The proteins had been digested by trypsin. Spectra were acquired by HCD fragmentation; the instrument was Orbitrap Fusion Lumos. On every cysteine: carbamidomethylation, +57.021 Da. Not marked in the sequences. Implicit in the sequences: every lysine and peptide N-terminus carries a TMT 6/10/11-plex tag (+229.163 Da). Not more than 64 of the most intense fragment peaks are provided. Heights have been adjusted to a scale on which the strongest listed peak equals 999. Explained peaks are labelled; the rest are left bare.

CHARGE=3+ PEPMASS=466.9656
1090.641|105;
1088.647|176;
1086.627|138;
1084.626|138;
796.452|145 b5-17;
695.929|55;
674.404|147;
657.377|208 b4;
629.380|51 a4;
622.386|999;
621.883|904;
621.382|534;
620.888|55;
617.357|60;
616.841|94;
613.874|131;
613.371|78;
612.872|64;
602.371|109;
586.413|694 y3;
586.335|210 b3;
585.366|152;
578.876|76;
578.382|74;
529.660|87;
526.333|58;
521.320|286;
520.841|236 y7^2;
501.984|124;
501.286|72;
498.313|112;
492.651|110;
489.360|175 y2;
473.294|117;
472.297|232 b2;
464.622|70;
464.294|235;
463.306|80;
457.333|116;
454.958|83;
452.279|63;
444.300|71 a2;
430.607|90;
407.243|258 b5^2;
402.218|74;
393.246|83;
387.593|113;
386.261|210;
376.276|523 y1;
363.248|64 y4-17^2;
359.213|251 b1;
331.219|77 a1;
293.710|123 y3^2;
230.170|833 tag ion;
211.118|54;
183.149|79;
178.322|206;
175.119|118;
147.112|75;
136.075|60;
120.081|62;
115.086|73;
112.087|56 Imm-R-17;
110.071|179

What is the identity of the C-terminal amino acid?
K (lysine).

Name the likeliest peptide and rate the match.
EINARPIK - secure, 99%

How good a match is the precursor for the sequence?
The m/z should be 466.9660 in theory, so the error is -0.8 ppm.

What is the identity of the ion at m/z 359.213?
At m/z 359.213: b1, corresponding to the first residue (E), charge 1+.